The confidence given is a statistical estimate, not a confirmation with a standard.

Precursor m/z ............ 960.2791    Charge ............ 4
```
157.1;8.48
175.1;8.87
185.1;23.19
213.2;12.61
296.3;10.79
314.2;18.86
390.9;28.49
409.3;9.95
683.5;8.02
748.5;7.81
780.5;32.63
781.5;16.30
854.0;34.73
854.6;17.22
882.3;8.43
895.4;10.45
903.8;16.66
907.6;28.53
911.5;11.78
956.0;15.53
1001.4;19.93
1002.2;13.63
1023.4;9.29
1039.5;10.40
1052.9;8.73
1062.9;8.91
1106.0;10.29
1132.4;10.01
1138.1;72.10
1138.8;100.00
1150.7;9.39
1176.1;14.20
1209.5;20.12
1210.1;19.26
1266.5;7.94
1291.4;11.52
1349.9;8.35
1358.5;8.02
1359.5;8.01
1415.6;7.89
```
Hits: {"LVTLPEAIHFLTEIQVLDVRENPSLVMPPKPADR": "90%"}
PTMs: none
Calculated monoisotopic mass: 3837.0863 Da
Error: +0.3 ppm
Cleavages seen: 12 of 33
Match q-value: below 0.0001
Protein match: Protein flightless-1 homolog (Flii, Q9JJ28)
Residues the ladder does not order: L1-V2, A7-I8, H9-N22, P23-S24, L25-V26, P29-D33
Ion assignments:
- y1-18, 157.1
- y1, 175.1
- a2, 185.1
- b2, 213.2
- b3-18, 296.3
- b3, 314.2
- y7^2, 390.9
- b4-18, 409.3
- y6, 683.5
- y20-18^3, 748.5
- y7, 780.5
- y7+i, 781.5
- y15^2 or b15^2, 854.0
- y8, 911.5
- precursor-18^4, 956.0
- y26^3, 1001.4
- b28^3, 1052.9
- y28^3, 1062.9
- y29^3, 1106.0
- y30^3, 1138.1
- y31^3, 1176.1
- b21^2 or y32^3, 1209.5
- b22^2, 1266.5
- b24^2, 1358.5

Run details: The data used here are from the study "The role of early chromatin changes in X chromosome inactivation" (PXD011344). The sample analysed here came from Mus musculus. Recorded for this sample: strain: TX1072 female embryonic stem cell line or derived clone; material: embryonic stem cell nuclear extract; extract: anti-FLAG immunoprecipitation, on-bead digest. The proteins underwent trypsin digestion. For these measurements the instrument was Orbitrap Fusion and fragmentation was done by HCD. Fragments were measured at unit resolution, so match them within 0.5 m/z.